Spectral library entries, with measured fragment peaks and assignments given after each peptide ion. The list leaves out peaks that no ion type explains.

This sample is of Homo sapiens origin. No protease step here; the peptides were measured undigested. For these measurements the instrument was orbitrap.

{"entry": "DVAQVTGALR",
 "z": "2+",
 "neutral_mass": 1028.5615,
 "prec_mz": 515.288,
 "ions": [[173.129,73,"internal-VT-CO"],[175.119,305,"y1+"],[183.113,86,"internal-VT-H2O"],[187.108,1000,"a2+"],[200.103,261,"internal-AQ"],[201.124,116,"internal-VT"],[215.103,461,"b2+"],[271.177,111,"y2-NH3+"],[286.140,69,"b3+"],[288.204,80,"y2+"],[363.717,76,"y7-H2O++"],[399.236,53,"y4-NH3+"],[414.199,35,"b4+"],[416.263,180,"y4+"],[500.283,62,"y5-NH3+"],[517.310,645,"y5+"],[616.379,742,"y6+"],[726.425,44,"y7-H2O+"],[727.411,215,"y7-NH3+"],[744.438,397,"y7+"],[798.452,76,"y8-NH3+"],[815.476,676,"y8+"]]}
How sure: 0.99

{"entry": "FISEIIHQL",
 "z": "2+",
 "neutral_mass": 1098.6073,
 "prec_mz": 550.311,
 "ions": [[84.045,48,"imm. E-H2O"],[86.097,708,"imm. L/I"],[101.071,26,"imm. Q"],[102.055,56,"imm. E"],[110.072,90,"imm. H"],[120.081,681,"imm. F"],[132.102,81,"y1+"],[217.082,35,"internal-SE"],[233.165,1000,"a2+"],[242.150,40,"y2-H2O+"],[243.134,179,"y2-NH3+"],[251.150,72,"internal-IH"],[260.161,64,"y2+"],[261.160,222,"b2+"],[266.125,85,"internal-HQ"],[330.165,39,"internal-ISE"],[379.209,39,"y3-H2O+"],[397.219,330,"y3+"],[510.303,82,"y4+"],[623.387,74,"y5+"],[752.433,43,"y6+"],[821.450,44,"y7-H2O+"],[839.461,607,"y7+"]]}
How sure: 0.99

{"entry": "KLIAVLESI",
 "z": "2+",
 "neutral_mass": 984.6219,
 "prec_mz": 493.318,
 "ions": [[72.081,223,"imm. V"],[84.045,39,"imm. E-H2O"],[86.097,1000,"imm. L/I"],[102.055,51,"imm. E"],[132.102,415,"y1+"],[201.123,61,"y2-H2O+"],[215.139,69,"internal-LE-CO"],[219.134,290,"y2+"],[243.134,91,"internal-LE"],[284.197,37,"internal-IAV"],[330.166,50,"y3-H2O+"],[342.202,44,"internal-VLE"],[355.269,30,"b3+"],[413.238,37,"internal-AVLE"],[497.382,42,"a5+"],[525.376,231,"b5+"],[638.460,138,"b6+"],[767.500,68,"b7+"],[836.529,43,"b8-H2O+"],[854.535,38,"b8+"]]}
How sure: 0.95

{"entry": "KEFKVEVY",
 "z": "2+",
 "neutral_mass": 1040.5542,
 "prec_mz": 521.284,
 "ions": [[120.081,484,"imm. F"],[136.076,967,"imm. Y"],[182.082,1000,"y1+"],[240.135,270,"b2-H2O+"],[241.119,194,"b2-NH3+"],[258.145,142,"b2+"],[281.150,253,"y2+"],[328.187,83,"internal-VEV"],[357.214,131,"internal-KVE"],[375.240,163,"internal-FKV"],[387.204,191,"b3-H2O+"],[388.185,139,"b3-NH3+"],[405.214,485,"b3+"],[422.240,219,"b7-NH3++"],[456.283,148,"internal-KVEV"],[504.283,523,"internal-EFKV"],[533.310,285,"b4+"],[604.387,196,"a5+"],[614.368,486,"b5-H2O+"],[632.379,219,"b5+"],[637.360,98,"y5+"],[743.408,176,"b6-H2O+"],[744.395,353,"b6-NH3+"],[761.421,693,"b6+"],[784.427,126,"y6+"],[832.494,539,"a7+"],[860.491,164,"b7+"],[1041.558,173,"p+"]]}
How sure: 0.99

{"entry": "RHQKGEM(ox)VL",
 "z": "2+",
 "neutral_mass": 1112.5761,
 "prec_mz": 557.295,
 "ions": [[84.081,108,"imm. K-NH3"],[86.097,84,"imm. L/I"],[102.056,24,"imm. E"],[294.168,39,"b2+"],[368.697,14,"b6++"],[422.227,46,"b3+"],[482.746,25,"b8-H2O++"],[548.296,17,"p-H2O++"],[548.789,51,"p-NH3++"],[550.322,71,"b4+"],[736.384,53,"b6+"],[819.423,305,"b7-CH4SO+"],[883.418,191,"b7+"],[918.491,312,"b8-CH4SO+"],[954.494,348,"a8+"],[982.487,257,"b8+"],[1113.587,1000,"p+"]]}
How sure: 0.99

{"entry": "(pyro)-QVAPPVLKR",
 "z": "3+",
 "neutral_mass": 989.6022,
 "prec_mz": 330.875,
 "ions": [[183.113,231,"a2+"],[286.188,124,"y2-NH3+"],[303.214,260,"y2+"],[306.714,209,"y5++"],[399.271,76,"y3-NH3+"],[416.299,1000,"y3+"],[498.341,46,"y4-NH3+"],[515.368,508,"y4+"],[595.396,63,"y5-NH3+"],[612.421,838,"y5+"],[709.473,298,"y6+"]]}
How sure: 0.99